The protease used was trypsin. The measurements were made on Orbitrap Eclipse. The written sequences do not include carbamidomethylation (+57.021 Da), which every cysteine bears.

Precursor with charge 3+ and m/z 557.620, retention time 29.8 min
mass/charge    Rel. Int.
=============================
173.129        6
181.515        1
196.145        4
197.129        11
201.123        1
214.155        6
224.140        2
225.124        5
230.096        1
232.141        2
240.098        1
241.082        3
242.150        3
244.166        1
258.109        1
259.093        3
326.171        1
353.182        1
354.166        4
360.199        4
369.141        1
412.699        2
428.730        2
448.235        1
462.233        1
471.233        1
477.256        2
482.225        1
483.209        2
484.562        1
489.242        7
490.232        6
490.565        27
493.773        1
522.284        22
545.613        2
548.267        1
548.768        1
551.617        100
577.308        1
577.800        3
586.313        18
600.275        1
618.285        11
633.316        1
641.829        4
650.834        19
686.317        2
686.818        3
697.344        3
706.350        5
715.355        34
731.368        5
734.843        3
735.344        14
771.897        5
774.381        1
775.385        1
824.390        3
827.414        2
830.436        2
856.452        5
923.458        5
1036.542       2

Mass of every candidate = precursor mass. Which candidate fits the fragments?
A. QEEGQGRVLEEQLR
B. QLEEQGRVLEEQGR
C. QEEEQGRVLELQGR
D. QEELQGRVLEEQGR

QLEEQGRVLEEQGR, listed as B.

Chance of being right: 0.99
Interpreted peaks:
y2+	232.14
y3+	360.20
y4+	489.24
y5+	618.29
y6+	731.37
y7+	830.44
y8++	493.77
y9++	522.28
y10++	586.31
y11++	650.83
y12++	715.36
y13++	771.90
b2+	242.15
y4-H2O+	471.23
y5-H2O+	600.28
y10-H2O++	577.31
y10-NH3++	577.80
y11-H2O++	641.83
y12-H2O++	706.35
b2-H2O+	224.14
b2-NH3+	225.12
b3-H2O+	353.18
b3-NH3+	354.17
b4-H2O+	482.23
b4-NH3+	483.21
b7-NH3+	824.39
b7-NH3++	412.70
b8-NH3+	923.46
b8-NH3++	462.23
b9-NH3+	1036.54
a2+	214.16
precursor-H2O+++	551.62
EQ-H2O internal	240.10
EE-H2O internal	241.08
EQ internal	258.11
EE internal	259.09